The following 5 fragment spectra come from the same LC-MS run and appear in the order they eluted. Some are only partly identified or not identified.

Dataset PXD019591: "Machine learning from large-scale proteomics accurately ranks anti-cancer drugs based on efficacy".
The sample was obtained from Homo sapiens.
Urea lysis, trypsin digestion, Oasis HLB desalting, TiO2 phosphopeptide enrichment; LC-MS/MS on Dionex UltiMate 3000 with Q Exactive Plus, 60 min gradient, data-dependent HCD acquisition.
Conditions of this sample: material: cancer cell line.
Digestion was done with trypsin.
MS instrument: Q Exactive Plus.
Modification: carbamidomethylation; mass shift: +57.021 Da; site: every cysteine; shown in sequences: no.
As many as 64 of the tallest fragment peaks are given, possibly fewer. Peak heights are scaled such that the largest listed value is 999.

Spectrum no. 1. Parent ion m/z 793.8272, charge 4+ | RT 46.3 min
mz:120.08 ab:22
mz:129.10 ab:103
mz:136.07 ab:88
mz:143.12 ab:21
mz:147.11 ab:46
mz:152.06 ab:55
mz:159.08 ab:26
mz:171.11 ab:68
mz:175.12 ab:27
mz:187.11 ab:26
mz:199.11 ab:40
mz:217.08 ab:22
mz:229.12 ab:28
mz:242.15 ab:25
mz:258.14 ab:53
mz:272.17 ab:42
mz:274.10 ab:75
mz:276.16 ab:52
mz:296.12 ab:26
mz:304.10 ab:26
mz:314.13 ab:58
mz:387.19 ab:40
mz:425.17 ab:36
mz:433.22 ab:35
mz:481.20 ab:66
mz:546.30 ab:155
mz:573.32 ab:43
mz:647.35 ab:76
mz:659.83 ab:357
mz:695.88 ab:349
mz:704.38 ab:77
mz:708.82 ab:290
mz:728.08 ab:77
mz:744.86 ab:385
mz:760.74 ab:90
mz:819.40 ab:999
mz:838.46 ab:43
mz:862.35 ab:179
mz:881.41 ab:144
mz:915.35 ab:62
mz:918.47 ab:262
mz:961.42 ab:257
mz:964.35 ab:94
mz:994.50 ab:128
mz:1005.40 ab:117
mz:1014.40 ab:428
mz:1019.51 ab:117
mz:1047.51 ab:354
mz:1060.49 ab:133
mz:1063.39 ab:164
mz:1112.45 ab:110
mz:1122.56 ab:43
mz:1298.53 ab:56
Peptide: REFITGDVEPTDAESEWHS(ph)ENEEEEK [0.85]; or REFITGDVEPTDAES(ph)EWHSENEEEEK [0.05]
Same sequence; the site is what is uncertain.
PTMs: phosphorylation on S19
What each peak is, taking the likeliest candidate:
120.08: imm. F
129.10: y1-H2O
147.11: y1
171.11: int. PT-CO
199.11: int. PT
217.08: int. TD
258.14: y2-H2O
274.10: int. TGD
276.16: y2
296.12: int. PTD-H2O
314.13: int. PTD
387.19: y3-H2O
433.22: b3
546.30: b4
647.35: b5
704.38: b6
819.40: b7
915.35: y15-H3PO4++
918.47: b8
964.35: y15++
1014.40: y17-H3PO4++
1019.51: a9
1047.51: b9
1063.39: y17++
1112.45: y9-H3PO4
1298.53: y10-H3PO4

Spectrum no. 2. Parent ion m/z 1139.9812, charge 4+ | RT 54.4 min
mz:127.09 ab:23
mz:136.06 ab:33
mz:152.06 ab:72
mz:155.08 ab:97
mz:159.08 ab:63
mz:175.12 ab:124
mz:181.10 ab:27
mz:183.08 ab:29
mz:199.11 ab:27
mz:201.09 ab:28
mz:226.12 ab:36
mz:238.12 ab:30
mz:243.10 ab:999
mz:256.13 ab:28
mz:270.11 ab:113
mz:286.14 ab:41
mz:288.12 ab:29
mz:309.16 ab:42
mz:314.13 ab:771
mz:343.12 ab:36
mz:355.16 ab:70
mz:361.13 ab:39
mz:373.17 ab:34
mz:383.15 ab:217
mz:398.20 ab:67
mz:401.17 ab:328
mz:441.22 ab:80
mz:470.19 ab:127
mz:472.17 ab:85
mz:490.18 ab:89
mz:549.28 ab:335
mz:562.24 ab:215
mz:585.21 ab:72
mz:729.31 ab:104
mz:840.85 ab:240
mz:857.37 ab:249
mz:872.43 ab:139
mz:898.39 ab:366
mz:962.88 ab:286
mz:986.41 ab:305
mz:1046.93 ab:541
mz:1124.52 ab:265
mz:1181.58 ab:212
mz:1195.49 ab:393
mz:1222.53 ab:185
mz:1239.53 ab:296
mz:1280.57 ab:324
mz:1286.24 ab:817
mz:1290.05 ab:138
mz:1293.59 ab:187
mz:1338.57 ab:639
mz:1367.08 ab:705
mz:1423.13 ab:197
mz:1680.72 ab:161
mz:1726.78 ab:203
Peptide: (ac)-AEASSDPGAEEREELLGPTAQWS(ph)VEDEEEAVHEQCQHER [0.90]; or (ac)-AEASSDPGAEEREELLGPT(ph)AQWSVEDEEEAVHEQCQHER [0.05]
Same sequence; the site is what is uncertain.
PTMs: acetylation on the N-terminus and phosphorylation on S23
What each peak is, taking the likeliest candidate:
127.09: int. PG-CO
155.08: int. PG
175.12: y1
181.10: int. PT-H2O
183.08: int. EA-H2O
199.11: int. PT
201.09: int. EA
226.12: int. PGA
238.12: int. GPT-H2O
243.10: b2
256.13: int. GPT
270.11: int. DPG
286.14: a3
288.12: int. EAS
314.13: b3
355.16: int. PGAE
361.13: int. ASSD
373.17: a4
383.15: b4-H2O
398.20: int. PTAQ
401.17: b4
441.22: y3
470.19: b5-H2O
562.24: y8++
585.21: b6-H2O
729.31: y5
840.85: y13++
857.37: y6
962.88: y15++
986.41: y7
1046.93: y17-H3PO4++
1222.53: y9
1239.53: y20-H3PO4++
1290.05: y21-H3PO4++
1293.59: y10
1338.57: y22-H3PO4++
1367.08: y23-H3PO4++
1680.72: y13
1726.78: b16

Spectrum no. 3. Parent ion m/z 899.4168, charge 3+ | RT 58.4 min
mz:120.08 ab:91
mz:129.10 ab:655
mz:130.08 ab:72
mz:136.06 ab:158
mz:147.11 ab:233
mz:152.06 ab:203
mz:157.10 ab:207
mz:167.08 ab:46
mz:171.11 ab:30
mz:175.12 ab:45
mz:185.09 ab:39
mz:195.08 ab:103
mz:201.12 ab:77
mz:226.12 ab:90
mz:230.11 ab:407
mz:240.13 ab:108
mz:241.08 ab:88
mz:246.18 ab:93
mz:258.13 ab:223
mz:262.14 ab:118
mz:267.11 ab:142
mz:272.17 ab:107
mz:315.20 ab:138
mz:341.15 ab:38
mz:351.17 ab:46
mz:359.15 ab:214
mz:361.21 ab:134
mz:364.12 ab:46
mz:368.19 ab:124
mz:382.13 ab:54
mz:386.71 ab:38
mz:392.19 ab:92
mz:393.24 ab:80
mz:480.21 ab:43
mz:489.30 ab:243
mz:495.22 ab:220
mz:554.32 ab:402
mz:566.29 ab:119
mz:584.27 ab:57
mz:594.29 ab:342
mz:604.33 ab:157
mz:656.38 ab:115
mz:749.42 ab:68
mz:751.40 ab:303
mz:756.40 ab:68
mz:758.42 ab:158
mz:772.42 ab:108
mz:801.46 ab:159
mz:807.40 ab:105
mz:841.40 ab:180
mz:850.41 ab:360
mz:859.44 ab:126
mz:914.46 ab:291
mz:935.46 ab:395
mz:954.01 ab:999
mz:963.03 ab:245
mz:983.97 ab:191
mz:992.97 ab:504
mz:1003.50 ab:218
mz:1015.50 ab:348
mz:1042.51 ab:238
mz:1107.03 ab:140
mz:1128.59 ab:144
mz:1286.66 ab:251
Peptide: GVTQEVDGLS(ph)QTDGTLTYFDKVDK [0.55]; or GVTQEVDGLSQT(ph)DGTLTYFDKVDK [0.40]
Same sequence; the site is what is uncertain.
What each peak is, taking the likeliest candidate:
120.08: imm. F
129.10: a2
147.11: y1
157.10: b2
171.11: int. GL
201.12: int. VT
230.11: int. TQ
240.13: b3-H2O
262.14: y2
341.15: int. TQE-H2O
359.15: int. TQE
361.21: y3
368.19: b4-H2O
489.30: y4
604.33: y5
751.40: y6
850.41: y15-H3PO4++
914.46: y7
935.46: y17-H3PO4++
992.97: y18-H3PO4++
1015.50: y8
1042.51: y19-H3PO4++
1107.03: y20-H3PO4++
1128.59: y9
1286.66: y11

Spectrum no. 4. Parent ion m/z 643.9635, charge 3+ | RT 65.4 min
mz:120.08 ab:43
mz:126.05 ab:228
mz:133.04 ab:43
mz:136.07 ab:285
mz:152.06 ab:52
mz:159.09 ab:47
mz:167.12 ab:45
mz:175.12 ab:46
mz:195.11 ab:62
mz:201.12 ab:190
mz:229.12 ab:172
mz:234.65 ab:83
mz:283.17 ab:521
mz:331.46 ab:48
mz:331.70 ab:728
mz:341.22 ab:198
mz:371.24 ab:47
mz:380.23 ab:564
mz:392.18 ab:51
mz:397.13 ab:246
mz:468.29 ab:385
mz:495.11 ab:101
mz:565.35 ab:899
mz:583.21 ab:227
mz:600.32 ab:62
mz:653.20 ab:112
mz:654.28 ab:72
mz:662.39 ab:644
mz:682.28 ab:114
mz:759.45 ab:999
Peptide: DLYPDS(ph)DWVPPPPPVR [0.95]
PTMs: phosphorylation on S6
What each peak is:
136.07: imm. Y
159.09: imm. W
167.12: int. PP-CO
175.12: y1
195.11: int. PP
201.12: a2
229.12: b2
234.65: y4++
283.17: y5++
331.70: y6++
371.24: y3
380.23: y7++
392.18: b3
468.29: y4
495.11: int. PDS(ph)D
565.35: y5
662.39: y6
759.45: y7

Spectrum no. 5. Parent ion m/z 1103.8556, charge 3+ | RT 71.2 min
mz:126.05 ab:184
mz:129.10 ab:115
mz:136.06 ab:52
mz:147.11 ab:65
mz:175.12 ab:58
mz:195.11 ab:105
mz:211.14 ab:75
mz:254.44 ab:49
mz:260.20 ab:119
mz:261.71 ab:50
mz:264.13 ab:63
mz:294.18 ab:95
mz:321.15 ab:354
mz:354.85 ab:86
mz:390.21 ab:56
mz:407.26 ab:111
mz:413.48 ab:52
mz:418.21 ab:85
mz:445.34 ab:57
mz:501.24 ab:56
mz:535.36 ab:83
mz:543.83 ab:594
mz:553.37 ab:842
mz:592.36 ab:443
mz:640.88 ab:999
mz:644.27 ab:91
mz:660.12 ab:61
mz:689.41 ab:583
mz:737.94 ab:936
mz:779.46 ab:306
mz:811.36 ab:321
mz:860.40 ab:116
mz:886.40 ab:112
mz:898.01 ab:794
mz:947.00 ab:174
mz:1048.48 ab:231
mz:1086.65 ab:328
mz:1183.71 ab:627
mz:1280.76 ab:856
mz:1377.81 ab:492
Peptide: YPLCSADAAVSTT(ph)PPGS(ph)PPPPPPLPEPPVLK [0.40]; or YPLCSADAAVS(ph)TTPPGS(ph)PPPPPPLPEPPVLK [0.30]; or YPLCSADAAVST(ph)TPPGS(ph)PPPPPPLPEPPVLK [0.10]
Same sequence; the site is what is uncertain.
What each peak is, taking the likeliest candidate:
129.10: y1-H2O
147.11: y1
195.11: int. PP
211.14: int. PL
260.20: y2
294.18: int. PPV
407.26: int. PPVL
543.83: y10++
553.37: y5
592.36: y11++
640.88: y12++
644.27: int. PLCSAD
689.41: y13++
737.94: y14++
779.46: y7
898.01: y18-H3PO4++
947.00: y18++
1048.48: b10
1086.65: y10
1183.71: y11
1280.76: y12
1377.81: y13